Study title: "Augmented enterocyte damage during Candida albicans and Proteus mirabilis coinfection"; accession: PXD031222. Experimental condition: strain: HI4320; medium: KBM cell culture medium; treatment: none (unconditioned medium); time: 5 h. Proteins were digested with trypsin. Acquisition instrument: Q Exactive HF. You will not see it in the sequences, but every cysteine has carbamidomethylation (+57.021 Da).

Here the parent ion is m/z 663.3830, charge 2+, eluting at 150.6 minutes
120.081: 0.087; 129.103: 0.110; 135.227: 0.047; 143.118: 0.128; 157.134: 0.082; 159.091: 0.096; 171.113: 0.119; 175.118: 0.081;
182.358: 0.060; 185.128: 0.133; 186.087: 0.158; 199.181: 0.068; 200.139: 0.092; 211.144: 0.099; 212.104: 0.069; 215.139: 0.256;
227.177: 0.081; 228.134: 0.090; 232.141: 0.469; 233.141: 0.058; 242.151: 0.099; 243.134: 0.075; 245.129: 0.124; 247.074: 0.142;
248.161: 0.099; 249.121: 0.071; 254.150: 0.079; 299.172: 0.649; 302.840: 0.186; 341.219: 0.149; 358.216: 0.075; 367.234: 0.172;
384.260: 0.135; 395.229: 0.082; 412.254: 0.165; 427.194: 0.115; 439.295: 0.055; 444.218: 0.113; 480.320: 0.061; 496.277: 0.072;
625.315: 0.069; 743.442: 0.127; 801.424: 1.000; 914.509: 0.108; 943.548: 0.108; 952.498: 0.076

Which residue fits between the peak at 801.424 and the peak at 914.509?
Observed difference: 113.085. Matching residue: leucine or isoleucine (L/I). Residue mass: 113.084.

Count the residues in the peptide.
12 residues in total.

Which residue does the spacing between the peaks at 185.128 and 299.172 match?
The distance between the peaks is 114.044, which fits the residue mass of asparagine (N), 114.043.

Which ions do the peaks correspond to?
Imm-F (120.081); a2 (157.134); y1 (175.118); b2 (185.128); AN internal (186.087); LL-CO internal (199.181); NL-CO internal (200.139); LP internal (211.144); LL internal (227.177); NL internal (228.134); y2 (232.141); PF internal (245.129); b3 (299.172); NLL internal (341.219); a4 (384.260); b4-NH3 (395.229); b4 (412.254); y4-NH3 (427.194); y4 (444.218); y7 (801.424); y8 (914.509)

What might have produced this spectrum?
* LANLLPFLPDGR 0.99

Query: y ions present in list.
y1, y2, y4, y7 and y8.

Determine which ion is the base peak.
The peak at m/z 801.424 is the ion y7, which here means the last 7 residues (PFLPDGR), charge 1+.

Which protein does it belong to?
Probable protein kinase UbiB (ubiB, B4EWD1, Proteus mirabilis), residues 172 to 183.